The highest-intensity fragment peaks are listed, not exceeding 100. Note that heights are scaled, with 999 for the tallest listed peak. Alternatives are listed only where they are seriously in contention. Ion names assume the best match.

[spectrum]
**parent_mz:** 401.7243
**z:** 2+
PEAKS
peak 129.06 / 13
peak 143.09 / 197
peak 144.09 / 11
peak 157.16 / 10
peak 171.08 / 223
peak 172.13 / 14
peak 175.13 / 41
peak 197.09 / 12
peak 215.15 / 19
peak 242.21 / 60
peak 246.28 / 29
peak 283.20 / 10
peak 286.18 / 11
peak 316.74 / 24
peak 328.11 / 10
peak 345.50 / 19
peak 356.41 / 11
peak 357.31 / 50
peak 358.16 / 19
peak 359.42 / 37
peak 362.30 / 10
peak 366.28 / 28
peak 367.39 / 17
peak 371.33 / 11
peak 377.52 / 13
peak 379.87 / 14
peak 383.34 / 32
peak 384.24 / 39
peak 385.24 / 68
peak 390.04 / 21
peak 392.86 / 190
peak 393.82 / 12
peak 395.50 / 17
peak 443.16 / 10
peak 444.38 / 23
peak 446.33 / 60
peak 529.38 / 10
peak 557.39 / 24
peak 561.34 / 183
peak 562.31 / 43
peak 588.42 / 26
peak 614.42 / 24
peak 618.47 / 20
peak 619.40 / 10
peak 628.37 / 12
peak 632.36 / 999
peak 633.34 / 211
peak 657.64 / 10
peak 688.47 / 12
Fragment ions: y(1) +R = 175.13 | y(2) +A = 246.28 | y(3) +I = 359.42 | y(4) +S = 446.33 | y(5) +D = 561.34 | y(6) +A = 632.36 | y(6)^2 = 316.74 | y(7)^2 +V = 366.28 | b(2) +AV = 171.08 | b(3) +A = 242.21 | b(4) +D = 357.31 | b(5) +S = 444.38 | b(6) +I = 557.39 | y(6)-H2O = 614.42 | a(2) = 143.09 | p-H2O^2 = 392.86 | y(5) isotope = 562.31 | y(6) isotope = 633.34
Potential peptides:
* AVADSIAR [0.99]
Mods: none
Bonds covered: 7 of 7
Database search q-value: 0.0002
Observed mass: 801.434 Da
Stretches of unproven order: none

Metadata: The study covers Bathymodiolus thermophilus and Bathymodiolus azoricus. Conditions of this sample: material: gill tissue. For digestion, trypsin was used. MS2 resolution: low (0.5 m/z tolerance).